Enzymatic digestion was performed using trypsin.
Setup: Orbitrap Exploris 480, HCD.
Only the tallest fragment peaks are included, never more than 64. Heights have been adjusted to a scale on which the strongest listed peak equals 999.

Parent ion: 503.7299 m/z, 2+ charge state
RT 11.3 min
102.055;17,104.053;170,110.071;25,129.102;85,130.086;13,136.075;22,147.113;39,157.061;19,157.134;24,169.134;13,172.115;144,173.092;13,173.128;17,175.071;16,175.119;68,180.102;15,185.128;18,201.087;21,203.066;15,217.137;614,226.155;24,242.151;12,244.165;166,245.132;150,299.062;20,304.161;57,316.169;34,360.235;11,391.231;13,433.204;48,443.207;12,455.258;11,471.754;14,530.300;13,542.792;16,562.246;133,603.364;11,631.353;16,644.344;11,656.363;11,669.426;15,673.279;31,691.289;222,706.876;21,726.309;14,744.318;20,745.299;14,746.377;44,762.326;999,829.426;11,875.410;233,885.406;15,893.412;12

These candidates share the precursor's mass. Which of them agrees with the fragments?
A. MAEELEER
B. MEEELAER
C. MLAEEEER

Answer C: MLAEEEER.

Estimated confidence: 0.99
Fragment matches: y1 = 175.119 | y2 = 304.161 | y3 = 433.204 | y4 = 562.246 | y5 = 691.289 | y6 = 762.326 | y7 = 875.410 | b2 = 245.132 | b3 = 316.169 | y5-H2O = 673.279 | y6-H2O = 744.318 | y6-NH3 = 745.299 | a2 = 217.137 | internal-LA-CO = 157.134 | internal-AE-CO = 173.092 | internal-LA = 185.128 | internal-AE = 201.087 | Imm-E = 102.055 | Imm-M = 104.053